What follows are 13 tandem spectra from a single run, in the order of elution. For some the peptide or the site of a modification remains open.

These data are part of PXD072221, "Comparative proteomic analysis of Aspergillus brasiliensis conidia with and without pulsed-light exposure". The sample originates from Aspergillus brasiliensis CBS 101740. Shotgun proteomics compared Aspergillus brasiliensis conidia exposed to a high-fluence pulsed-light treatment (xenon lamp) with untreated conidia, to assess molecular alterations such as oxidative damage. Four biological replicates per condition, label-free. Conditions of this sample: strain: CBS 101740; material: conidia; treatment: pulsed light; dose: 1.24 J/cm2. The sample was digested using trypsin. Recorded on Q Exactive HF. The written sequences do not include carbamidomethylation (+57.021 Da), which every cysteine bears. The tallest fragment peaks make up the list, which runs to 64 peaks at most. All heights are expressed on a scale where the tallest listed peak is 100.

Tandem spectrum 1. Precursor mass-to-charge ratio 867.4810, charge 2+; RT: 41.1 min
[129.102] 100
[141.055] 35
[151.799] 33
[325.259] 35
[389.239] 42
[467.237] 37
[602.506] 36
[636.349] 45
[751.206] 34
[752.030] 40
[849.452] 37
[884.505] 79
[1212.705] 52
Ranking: {"NDKYSLKPVVAELEK selected as M+1": "weak"}
Peak assignments: 129.10 [y1-H2O] | 884.51 [y8] | 1212.71 [y11] | 389.24 [y3] | 849.45 [b7]

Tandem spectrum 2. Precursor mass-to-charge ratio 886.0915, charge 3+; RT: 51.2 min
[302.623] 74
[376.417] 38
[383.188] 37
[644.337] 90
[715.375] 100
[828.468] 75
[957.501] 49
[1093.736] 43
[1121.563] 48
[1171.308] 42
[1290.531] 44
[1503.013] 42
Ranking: {"ATDKEVLEENYGGEYELANGAAGVR selected as M+1": "weak"}
Peak assignments: 715.38 [y8] | 644.34 [b6] | 828.47 [y9] | 957.50 [y10]

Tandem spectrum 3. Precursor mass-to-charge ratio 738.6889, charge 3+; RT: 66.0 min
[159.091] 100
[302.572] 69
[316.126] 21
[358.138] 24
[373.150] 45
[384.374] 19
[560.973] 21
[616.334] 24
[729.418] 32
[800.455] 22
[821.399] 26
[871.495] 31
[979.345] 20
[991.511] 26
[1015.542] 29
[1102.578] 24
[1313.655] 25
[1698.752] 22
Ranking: {"DAWVAGGAGDPNSGSAALNEVVR selected as M+1": "moderate", "DAWVAGGAGDPN(+0.98)SGSAALNEVVR": "very weak"}
A deamidated peptide is hard to tell from a heavier isotope of the unmodified one.
Taxon: Aspergillus brasiliensis
Peak assignments, taking the likeliest candidate: 159.09 [imm(W)] | 373.15 [b3] | 729.42 [y6] | 871.50 [y8] | 1015.54 [y10] | 1313.66 [y13] | 1102.58 [y11] | 616.33 [y5] | 800.46 [y7]

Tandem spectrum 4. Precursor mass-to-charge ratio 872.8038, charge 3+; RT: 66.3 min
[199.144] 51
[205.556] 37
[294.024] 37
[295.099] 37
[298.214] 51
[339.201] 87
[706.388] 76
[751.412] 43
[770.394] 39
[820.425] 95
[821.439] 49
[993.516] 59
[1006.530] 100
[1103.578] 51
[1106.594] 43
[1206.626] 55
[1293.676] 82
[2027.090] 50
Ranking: {"IENKDGLTPLQISTVSVNPVTAYR selected as M+1": "moderate", "IENKDGLTPLQ(+0.98)ISTVSVNPVTAYR": "very weak"}
A deamidated peptide is hard to tell from a heavier isotope of the unmodified one.
Taxon: Aspergillus brasiliensis
Peak assignments, taking the likeliest candidate: 1006.53 [y9] | 820.43 [y7] | 339.20 [int. PLQ] | 1293.68 [y12] | 706.39 [y6] | 1206.63 [y11] | 770.39 [b7]

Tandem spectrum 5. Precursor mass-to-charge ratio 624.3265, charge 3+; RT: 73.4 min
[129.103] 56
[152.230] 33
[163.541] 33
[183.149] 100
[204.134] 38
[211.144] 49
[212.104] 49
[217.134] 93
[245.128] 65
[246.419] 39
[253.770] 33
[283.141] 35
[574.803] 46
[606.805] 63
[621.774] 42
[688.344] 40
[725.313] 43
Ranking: {"FPLLDAPNALEHM(+15.99)LSGK selected as M+2": "strong"}
Formula: C84H133N21O25S | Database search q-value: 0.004 | Taxon: Aspergillus brasiliensis
Peak assignments: 217.13 [a2] | 245.13 [b2] | 606.81 [y11 2+] | 129.10 [y1-H2O] | 574.80 [y11-CH4SO 2+] | 688.34 [y6] | 204.13 [y2] | 283.14 [int. APN]

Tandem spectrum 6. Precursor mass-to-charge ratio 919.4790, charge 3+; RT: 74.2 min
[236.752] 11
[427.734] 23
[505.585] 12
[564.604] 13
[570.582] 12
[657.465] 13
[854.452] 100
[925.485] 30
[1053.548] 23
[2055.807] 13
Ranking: unidentified

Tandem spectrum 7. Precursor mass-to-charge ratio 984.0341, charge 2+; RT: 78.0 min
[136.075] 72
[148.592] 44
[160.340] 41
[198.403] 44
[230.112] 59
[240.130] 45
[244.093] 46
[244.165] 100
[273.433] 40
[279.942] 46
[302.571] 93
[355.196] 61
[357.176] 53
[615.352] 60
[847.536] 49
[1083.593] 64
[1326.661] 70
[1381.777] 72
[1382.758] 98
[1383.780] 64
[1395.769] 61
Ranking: {"GAIDQVAQVAQINWVQPK selected as M+2": "weak"}
Peak assignments: 244.17 [y2] | 1381.78 [y12] | 1083.59 [y9] | 355.20 [y3-NH3] | 357.18 [b4]

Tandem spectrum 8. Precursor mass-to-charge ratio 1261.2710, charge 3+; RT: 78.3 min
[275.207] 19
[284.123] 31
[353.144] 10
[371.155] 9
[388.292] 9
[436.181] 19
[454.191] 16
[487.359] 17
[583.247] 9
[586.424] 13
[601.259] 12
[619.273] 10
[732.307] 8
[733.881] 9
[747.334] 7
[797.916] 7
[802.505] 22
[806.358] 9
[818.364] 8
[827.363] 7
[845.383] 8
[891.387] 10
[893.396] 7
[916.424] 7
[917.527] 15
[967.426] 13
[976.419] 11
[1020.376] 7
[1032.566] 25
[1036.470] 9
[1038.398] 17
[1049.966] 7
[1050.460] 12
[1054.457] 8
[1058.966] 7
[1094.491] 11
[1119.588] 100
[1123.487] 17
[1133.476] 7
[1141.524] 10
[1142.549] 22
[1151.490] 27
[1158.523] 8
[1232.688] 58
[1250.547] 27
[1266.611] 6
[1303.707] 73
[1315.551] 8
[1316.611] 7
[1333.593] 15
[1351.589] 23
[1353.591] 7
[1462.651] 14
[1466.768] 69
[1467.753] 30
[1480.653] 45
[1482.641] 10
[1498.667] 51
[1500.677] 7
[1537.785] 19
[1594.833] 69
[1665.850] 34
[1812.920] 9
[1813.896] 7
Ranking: {"EID(+14.02)SPDDDHIVTFPADSTFAGAYAISDDSEVVLKK": "very weak", "EIDSPD(+14.02)DDHIVTFPADSTFAGAYAISDDSEVVLKK": "very weak", "EIDSPDD(+14.02)DHIVTFPADSTFAGAYAISDDSEVVLKK": "very weak", "EIDSPDDD(+14.02)HIVTFPADSTFAGAYAISDDSEVVLKK": "very weak"}
These differ only in where the modification sits.
Peak assignments, taking the likeliest candidate: 1119.59 [y10] | 1303.71 [y12] | 1594.83 [y15] | 1466.77 [y13] | 1232.69 [y11] | 1498.67 [b13] | 1480.65 [b13-H2O] | 1665.85 [y16] | 284.12 [int. PAD] | 1250.55 [b11] | 1151.49 [b10] | 1032.57 [y9] | 1351.59 [b12] | 802.51 [y7] | 1142.55 [y22 2+] | 275.21 [y2] | 1537.79 [y14] | 1038.40 [b9] | 487.36 [y4] | 1123.49 [a10] | 917.53 [y8] | 1333.59 [b12-H2O] | 586.42 [y5] | 1050.46 [b19-H2O 2+ 13C] | 976.42 [b18-H2O 2+] | 1094.49 [b20 2+] | 891.39 [b16 2+] | 619.27 [int. PADSTF] | 388.29 [y3] | 371.16 [int. PADS] | 733.88 [y13 2+] | 1812.92 [y17] | 1158.52 [b22 2+] | 1133.48 [b10-H2O] | 797.92 [y15 2+] | 1049.97 [b19-H2O 2+] | 1020.38 [b9-H2O] | 1058.97 [b19 2+] | 1266.61 [y24 2+]

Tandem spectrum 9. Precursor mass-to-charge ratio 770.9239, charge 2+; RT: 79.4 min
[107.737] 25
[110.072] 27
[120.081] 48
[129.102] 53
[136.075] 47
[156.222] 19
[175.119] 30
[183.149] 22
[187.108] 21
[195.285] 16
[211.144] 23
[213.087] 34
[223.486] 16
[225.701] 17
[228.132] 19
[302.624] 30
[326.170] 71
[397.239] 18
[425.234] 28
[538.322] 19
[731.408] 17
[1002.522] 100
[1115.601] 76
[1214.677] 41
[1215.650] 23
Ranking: {"DPIVIGVDVAEGSLR selected as M+1": "strong"}
Formula: C67H114N18O23 | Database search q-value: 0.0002 | Taxon: Aspergillus brasiliensis
Peak assignments: 1002.52 [y10] | 1115.60 [y11] | 326.17 [b3] | 1214.68 [y12] | 213.09 [b2] | 175.12 [y1] | 425.23 [b4] | 211.14 [int. PI] | 183.15 [int. PI-CO] | 538.32 [b5] | 731.41 [y7]

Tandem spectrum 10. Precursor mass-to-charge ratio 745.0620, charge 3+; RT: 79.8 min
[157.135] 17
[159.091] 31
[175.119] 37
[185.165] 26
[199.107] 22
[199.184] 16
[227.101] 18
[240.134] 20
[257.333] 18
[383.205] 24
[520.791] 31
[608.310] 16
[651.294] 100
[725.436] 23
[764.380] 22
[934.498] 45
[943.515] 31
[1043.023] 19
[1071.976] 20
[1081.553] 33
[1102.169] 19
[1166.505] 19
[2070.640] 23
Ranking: {"TLKPWVPEEAFGLLPDYEK selected as M+1": "strong"}
Formula: C107H158N22O30 | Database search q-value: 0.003 | Taxon: Aspergillus brasiliensis
Peak assignments: 651.29 [y5] | 934.50 [y8] | 1081.55 [y9] | 159.09 [imm(W)] | 383.21 [int. PWV] | 725.44 [b6] | 199.11 [int. PE-CO] | 764.38 [y6] | 227.10 [int. PE]

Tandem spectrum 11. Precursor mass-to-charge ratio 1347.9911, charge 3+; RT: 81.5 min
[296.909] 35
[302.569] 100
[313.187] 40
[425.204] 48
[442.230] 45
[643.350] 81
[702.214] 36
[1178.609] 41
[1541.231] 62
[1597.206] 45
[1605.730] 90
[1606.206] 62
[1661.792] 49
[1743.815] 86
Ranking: {"QLAEIYLECGYN(+0.98)TEGWALIDSLHQQVIHDTPAAQR selected as M+1": "weak", "QLAEIYLECGYNTEGWALIDSLHQQVIHDTPAAQR selected as M+2": "very weak"}
A deamidated peptide is hard to tell from a heavier isotope of the unmodified one.
Peak assignments, taking the likeliest candidate: 1605.73 [y28 2+] | 1743.82 [y30 2+] | 643.35 [y6] | 1541.23 [y27 2+] | 425.20 [b4-NH3] | 442.23 [b4] | 1178.61 [y21 2+] | 313.19 [b3]

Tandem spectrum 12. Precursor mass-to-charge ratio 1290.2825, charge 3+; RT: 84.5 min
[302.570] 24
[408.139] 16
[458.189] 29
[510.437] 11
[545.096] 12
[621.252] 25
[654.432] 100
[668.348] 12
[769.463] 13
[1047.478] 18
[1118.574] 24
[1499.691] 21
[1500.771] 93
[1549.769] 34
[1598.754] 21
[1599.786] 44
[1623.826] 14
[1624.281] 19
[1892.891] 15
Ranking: {"NVDEYFPQTEQVAFCTSHIVPGIDFSDDPLLVGR selected as M+3": "weak"}
Peak assignments: 654.43 [y6] | 1500.77 [y14] | 1549.77 [y28 2+] | 458.19 [b4] | 621.25 [b5] | 408.14 [int. DEY] | 769.46 [y7]

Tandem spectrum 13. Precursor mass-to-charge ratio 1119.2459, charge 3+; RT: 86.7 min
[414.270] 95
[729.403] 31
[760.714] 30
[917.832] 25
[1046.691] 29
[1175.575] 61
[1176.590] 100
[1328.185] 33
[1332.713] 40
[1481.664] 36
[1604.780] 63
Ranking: {"QKQYSPM(+15.99)AVSDMVPLIFAGVNGYLDSIPVAK selected as M+1": "very weak", "QKQYSPMAVSDM(+15.99)VPLIFAGVNGYLDSIPVAK selected as M+1": "very weak"}
These differ only in where the modification sits.
Peak assignments, taking the likeliest candidate: 414.27 [y4] | 1604.78 [b30 2+] | 1175.58 [b22 2+] | 1332.71 [y13] | 1481.66 [b13] | 729.40 [y7]